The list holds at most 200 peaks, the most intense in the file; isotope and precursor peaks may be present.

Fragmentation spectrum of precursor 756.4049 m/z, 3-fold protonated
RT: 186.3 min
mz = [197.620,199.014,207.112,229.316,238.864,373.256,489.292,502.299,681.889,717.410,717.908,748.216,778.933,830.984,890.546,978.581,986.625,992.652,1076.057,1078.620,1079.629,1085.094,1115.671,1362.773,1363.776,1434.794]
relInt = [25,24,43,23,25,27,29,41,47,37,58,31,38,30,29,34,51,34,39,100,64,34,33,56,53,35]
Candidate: VSFDSANLAGNITSFIKEVVR
Confidence: fairly confident, 90%
PTMs: none
Molecular formula: C101H163N27O32
Calculated monoisotopic mass: 2266.1957 Da
Precursor mass error: -1.3 ppm
Explained intensity: 56%
Cleavages seen: 7 of 20
Protein's organism: Chlorobaculum tepidum
Neutral mass: 2266.193 Da
Residues the ladder does not order: V1-L8, G10-I12, F15-K17, V19-R21
Fragment annotation:
y3	373.256
y8 2+	489.292
y4	502.299
y12 2+	681.889
y13 2+	717.410
y13 2+ iso1	717.908
y7	890.546
y20-NH3 2+	1076.057
y9	1078.620
y9 iso1	1079.629
y12	1362.773
y12 iso1	1363.776

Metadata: The sample was prepared from Chlorobaculum tepidum TLS. Recorded for this sample: material: whole cell lysate; time: 40 hours post incubation. The digesting enzyme was trypsin. Precursors were fragmented using HCD.